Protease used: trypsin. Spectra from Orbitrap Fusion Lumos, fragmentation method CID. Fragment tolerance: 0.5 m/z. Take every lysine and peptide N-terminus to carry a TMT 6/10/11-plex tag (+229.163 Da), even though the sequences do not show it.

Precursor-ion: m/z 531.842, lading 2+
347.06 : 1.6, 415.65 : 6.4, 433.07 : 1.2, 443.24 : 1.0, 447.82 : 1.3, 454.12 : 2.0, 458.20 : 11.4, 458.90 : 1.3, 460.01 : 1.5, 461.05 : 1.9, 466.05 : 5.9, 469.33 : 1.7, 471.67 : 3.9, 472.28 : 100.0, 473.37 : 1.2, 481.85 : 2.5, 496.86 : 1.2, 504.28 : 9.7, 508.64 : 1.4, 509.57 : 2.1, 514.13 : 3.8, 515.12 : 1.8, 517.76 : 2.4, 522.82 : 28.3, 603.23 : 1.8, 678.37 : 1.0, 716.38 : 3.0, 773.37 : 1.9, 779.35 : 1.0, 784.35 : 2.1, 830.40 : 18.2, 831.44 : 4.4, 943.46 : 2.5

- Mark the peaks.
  {"b4": 716.38, "b5": 773.37, "b6": 830.40, "b7": 943.46, "precursor-H2O 2+": 522.82, "b6 M+1": 831.44}

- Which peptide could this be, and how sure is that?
  ILFIGGIT
Match probability: 99%

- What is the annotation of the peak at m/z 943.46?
  Identity of m/z 943.46: b7 - the first 7 residues (ILFIGGI), charge 1+.